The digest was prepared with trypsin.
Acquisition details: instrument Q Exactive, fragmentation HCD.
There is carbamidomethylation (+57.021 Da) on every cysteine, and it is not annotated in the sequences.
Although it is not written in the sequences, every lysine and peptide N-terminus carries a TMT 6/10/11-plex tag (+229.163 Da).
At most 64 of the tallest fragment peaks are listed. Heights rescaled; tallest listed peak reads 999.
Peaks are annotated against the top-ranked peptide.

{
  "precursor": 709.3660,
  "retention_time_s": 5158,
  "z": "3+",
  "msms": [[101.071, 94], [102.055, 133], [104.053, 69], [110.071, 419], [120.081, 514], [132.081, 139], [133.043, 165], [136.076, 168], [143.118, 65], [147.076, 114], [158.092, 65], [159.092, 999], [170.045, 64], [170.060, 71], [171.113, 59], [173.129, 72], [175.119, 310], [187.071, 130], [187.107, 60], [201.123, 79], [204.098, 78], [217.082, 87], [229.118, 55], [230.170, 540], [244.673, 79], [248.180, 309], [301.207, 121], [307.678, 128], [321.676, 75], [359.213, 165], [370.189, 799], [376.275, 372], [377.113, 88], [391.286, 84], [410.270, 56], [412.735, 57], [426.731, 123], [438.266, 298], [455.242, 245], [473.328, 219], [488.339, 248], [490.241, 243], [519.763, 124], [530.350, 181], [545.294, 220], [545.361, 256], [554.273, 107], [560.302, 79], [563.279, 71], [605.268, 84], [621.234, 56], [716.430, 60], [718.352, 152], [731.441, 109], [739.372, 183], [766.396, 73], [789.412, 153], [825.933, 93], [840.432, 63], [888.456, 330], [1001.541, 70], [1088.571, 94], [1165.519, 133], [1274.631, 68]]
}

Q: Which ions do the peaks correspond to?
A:
| m/z | ion |
|---|---|
| 175.119 | y1 +R |
| 490.241 | y3 +WE |
| 605.268 | y4 +D |
| 718.352 | y5 +L |
| 888.456 | y7 +GI |
| 1001.541 | y8 +L |
| 1088.571 | y9 +S |
| 1274.631 | y11 +GE |
| 301.207 | b1 +A |
| 438.266 | b2 +H |
| 739.372 | b4 +WD |
| 370.189 | b4(2+) |
| 426.731 | b5(2+) +L |
| 455.242 | b6(2+) +G |
| 519.763 | b7(2+) +E |
| 563.279 | b8(2+) +S |
| 158.092 | y1-17 |
| 554.273 | b8-18(2+) |
| 410.270 | a2 |
| 143.118 | LG-28 internal |
| 171.113 | LG internal |
| 173.129 | SL-28 internal |
| 187.071 | GE internal |
| 201.123 | SL internal |
| 217.082 | ES internal |
| 229.118 | DL internal |
| 102.055 | immonium E |
| 110.071 | immonium H |
| 159.092 | immonium W |
| 230.170 | whole tag |

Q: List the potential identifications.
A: AHWDLGESLGILDWER
Confidence in the match: 0.99
Could also be: n/a

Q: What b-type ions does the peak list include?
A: b1, b2, b4, b5, b6, b7 and b8.